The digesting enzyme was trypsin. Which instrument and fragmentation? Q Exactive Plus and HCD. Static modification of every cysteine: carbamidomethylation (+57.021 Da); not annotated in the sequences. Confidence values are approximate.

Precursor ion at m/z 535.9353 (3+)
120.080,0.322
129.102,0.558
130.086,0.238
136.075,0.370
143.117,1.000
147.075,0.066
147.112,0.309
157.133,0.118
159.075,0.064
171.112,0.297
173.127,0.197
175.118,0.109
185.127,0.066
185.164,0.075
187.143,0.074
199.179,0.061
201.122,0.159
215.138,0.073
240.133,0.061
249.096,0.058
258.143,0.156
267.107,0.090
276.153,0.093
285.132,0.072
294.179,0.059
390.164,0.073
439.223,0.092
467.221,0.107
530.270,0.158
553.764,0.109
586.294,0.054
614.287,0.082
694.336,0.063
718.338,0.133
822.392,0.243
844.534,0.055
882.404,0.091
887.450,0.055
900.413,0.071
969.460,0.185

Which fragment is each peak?
y1 +K	147.112
y2 +Q[Deamidated]	276.153
y6	694.336
y8 +GA	822.392
y9 +F	969.460
y10++ +H	553.764
y13++ +SLE	718.338
b2 +AV	171.112
b3 +S	258.143
y1-H2O	129.102
y1-NH3	130.086
b3-H2O	240.133
a2	143.117
internal AS	159.075
internal SL-CO	173.127
internal SL	201.122
internal EH-H2O	249.096
internal EH	267.107
internal HF	285.132
internal PYQ[Deamidated]	390.164
internal SLEH	467.221
imm F	120.080
imm Y	136.075

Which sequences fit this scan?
{"AVSLEHFGASAPYQ[Deamidated]K": "firm"}